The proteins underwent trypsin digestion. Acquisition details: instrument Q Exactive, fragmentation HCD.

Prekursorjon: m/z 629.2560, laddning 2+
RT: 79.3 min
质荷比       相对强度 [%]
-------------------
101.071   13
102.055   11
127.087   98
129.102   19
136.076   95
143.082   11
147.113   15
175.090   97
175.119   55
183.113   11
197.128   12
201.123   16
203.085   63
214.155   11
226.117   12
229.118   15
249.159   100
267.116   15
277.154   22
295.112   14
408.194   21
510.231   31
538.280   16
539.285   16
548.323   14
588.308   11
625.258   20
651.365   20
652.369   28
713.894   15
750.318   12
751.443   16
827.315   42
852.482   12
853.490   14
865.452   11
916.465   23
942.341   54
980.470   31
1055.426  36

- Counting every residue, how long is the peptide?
  Its length is 11 residues.

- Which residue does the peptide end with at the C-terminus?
  Arginine (R).

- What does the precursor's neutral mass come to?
  Applying (m/z − 1.00728) × 2 yields 1256.497 Da.

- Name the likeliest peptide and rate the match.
  AMLDSDDYGDR (0.99)

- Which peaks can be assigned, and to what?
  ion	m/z
imm. Y	136.076
a2	175.090
y1	175.119
int. LD-CO	201.123
b2	203.085
int. LD	229.118
y4	510.231
y5	625.258
y7	827.315
y8	942.341
y9	1055.426

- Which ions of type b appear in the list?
  b2.